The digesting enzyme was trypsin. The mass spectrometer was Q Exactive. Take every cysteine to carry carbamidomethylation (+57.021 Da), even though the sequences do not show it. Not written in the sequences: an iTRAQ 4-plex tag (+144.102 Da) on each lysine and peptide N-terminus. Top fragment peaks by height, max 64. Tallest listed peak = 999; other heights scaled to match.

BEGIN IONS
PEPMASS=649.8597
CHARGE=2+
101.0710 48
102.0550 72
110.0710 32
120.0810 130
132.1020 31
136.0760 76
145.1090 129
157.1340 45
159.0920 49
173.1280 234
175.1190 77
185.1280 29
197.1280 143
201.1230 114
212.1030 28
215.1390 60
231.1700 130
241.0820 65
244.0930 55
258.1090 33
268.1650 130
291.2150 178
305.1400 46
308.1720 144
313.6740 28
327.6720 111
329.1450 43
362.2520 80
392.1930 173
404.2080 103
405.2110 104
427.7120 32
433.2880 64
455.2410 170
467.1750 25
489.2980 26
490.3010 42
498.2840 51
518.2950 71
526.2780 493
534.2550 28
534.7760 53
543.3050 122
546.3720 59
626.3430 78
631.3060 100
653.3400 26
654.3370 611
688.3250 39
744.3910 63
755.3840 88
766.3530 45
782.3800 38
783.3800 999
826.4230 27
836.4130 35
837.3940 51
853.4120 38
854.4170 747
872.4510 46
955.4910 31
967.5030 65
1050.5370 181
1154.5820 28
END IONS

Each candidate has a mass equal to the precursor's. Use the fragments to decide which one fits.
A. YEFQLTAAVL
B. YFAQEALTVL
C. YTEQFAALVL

B, that is, YFAQEALTVL. Matched fragment ions of the b and y series: 3 for A, 9 for B and 3 for C.

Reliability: 0.99
Labelled peaks:
* 132.1020 = y1+
* 231.1700 = y2+
* 308.1720 = b1+
* 455.2410 = b2+
* 526.2780 = b3+
* 654.3370 = b4+
* 783.3800 = b5+
* 854.4170 = b6+
* 967.5030 = b7+
* 766.3530 = b5-NH3+
* 836.4130 = b6-H2O+
* 837.3940 = b6-NH3+
* 1050.5370 = b8-H2O+
* 498.2840 = a3+
* 626.3430 = a4+
* 755.3840 = a5+
* 826.4230 = a6+
* 157.1340 = internal-AL-CO
* 173.1280 = internal-TV-CO
* 185.1280 = internal-AL
* 197.1280 = internal-LT-H2O
* 201.1230 = internal-TV
* 215.1390 = internal-LT
* 258.1090 = internal-QE
* 329.1450 = internal-AQE
* 101.0710 = imm. Q
* 102.0550 = imm. E
* 120.0810 = imm. F
* 136.0760 = imm. Y
* 145.1090 = tag ion